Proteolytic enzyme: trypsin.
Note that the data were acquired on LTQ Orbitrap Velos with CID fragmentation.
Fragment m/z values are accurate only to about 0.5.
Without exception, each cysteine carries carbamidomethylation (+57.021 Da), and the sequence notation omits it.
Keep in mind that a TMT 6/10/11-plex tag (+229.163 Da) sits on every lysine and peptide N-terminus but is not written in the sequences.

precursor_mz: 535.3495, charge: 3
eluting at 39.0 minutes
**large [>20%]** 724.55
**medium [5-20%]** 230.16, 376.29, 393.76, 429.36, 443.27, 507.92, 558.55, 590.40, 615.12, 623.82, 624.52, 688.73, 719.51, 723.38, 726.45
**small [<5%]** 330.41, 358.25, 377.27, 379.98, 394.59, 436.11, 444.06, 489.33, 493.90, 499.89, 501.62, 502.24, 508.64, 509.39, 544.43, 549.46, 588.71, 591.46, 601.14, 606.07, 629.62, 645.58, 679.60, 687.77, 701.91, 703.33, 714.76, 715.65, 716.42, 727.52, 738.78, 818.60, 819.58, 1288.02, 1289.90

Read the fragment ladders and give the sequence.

The precursor is at m/z 535.3495, its charge is 3+, and its neutral mass is 1603.027 Da.

y ions: C-terminus first, starting mass water plus a proton (19.018):
y1 376.29: +357.27 = K(+229.16)
y2 489.33: +113.04 = L/I
y3 590.40: +101.07 = T
y4 719.51: +129.11 = E
y5 818.60: +99.09 = V
Gap between the last y ion and the whole peptide (MH+): 785.43 = residues left unassigned

So far the sequence reads (785.43 Da)VETLK, with masses in place of the unread parts. L is written for L/I.

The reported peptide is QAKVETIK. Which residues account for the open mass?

785.43 = (tmt)-QAK(tmt) (calculated 785.517)
The peptide's calculated mass is 1603.028 Da.

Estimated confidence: secure
Peak annotations:
* 376.29 = y1
* 489.33 = y2
* 590.40 = y3
* 719.51 = y4
* 818.60 = y5
* 588.71 = y6^2
* 623.82 = y7^2
* 429.36 = b2
* 393.76 = b3^2
* 443.27 = b4^2
* 507.92 = b5^2
* 558.55 = b6^2
* 377.27 = y1 M+1
* 591.46 = y3 M+1
* 819.58 = y5 M+1